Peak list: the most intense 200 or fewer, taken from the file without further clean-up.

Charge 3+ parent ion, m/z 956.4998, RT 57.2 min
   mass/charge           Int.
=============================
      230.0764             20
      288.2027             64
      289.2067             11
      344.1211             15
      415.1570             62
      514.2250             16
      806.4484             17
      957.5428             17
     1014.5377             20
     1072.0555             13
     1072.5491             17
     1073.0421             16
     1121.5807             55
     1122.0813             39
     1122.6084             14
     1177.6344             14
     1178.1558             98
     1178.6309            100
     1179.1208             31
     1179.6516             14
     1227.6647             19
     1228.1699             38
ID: DNNAVIVDSLTDLVATQVDRPVEDLR (prob. 0.60); alternatively something unlisted (prob. 0.40)
Fragment assignments: 288.2027 = y(2), 415.1570 = b(4), 230.0764 = b(2), 514.2250 = b(5), 344.1211 = b(3), 1177.6344 = y(21)++, 289.2067 = y(2) isotope

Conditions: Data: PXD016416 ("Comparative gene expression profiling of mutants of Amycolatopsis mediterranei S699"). Species sampled: Amycolatopsis mediterranei S699. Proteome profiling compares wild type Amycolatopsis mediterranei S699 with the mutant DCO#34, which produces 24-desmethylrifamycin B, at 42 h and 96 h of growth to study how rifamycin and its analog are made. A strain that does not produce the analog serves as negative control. Recorded for this sample: material: cells. The protease used was trypsin. Tandem mass spectra were obtained on Q Exactive.